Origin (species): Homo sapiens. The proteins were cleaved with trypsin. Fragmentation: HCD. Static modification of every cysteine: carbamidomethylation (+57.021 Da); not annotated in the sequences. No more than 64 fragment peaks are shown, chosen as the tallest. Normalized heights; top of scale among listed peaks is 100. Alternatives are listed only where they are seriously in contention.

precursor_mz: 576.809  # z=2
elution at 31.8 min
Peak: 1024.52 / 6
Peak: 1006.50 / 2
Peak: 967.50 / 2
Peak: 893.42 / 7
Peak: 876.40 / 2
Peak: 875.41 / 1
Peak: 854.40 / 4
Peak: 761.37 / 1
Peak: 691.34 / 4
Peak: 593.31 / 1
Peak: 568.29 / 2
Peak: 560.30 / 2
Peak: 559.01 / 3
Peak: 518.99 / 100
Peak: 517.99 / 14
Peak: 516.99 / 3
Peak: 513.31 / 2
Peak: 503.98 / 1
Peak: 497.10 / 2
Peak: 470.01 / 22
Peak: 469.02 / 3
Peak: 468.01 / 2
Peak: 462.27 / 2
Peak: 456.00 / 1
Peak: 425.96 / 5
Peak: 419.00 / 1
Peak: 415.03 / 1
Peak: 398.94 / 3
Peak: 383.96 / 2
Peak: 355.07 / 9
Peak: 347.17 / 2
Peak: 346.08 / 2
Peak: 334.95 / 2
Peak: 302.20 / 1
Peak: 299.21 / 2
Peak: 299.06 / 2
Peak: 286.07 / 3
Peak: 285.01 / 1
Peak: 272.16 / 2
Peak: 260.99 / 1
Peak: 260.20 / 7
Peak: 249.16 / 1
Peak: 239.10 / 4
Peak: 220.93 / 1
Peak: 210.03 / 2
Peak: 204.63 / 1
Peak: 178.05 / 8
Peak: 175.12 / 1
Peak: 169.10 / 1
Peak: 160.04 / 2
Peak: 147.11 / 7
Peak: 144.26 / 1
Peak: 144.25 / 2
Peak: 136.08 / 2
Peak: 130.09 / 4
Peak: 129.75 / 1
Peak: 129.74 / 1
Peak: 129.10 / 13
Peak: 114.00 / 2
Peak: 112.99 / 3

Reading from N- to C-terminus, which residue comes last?
Lysine, i.e. K.

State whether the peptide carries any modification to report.
Modifications to report: none.

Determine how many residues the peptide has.
10 residues long.

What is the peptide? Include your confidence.
KGLYMANDLK
Reliability: 99%
Other possibilities: none in contention

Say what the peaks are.
147.11 (y1) | 260.20 (y2) | 560.30 (y5) | 691.34 (y6) | 854.40 (y7) | 967.50 (y8) | 1024.52 (y9) | 299.21 (b3) | 462.27 (b4) | 593.31 (b5) | 893.42 (b8) | 1006.50 (b9) | 129.10 (y1-H2O) | 130.09 (y1-NH3) | 169.10 (b2-NH3) | 761.37 (b7-NH3) | 875.41 (b8-H2O) | 876.40 (b8-NH3) | 568.29 (precursor-NH3++) | 136.08 (imm. Y)

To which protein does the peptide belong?
Glutathione S-transferase kappa 1 (GSTK1, Q9Y2Q3), residues 62 to 71.

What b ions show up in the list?
b3, b4, b5, b8 and b9.

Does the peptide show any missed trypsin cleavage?
Missed sites: 1, after K1.

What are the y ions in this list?
y1, y2, y5, y6, y7, y8 and y9.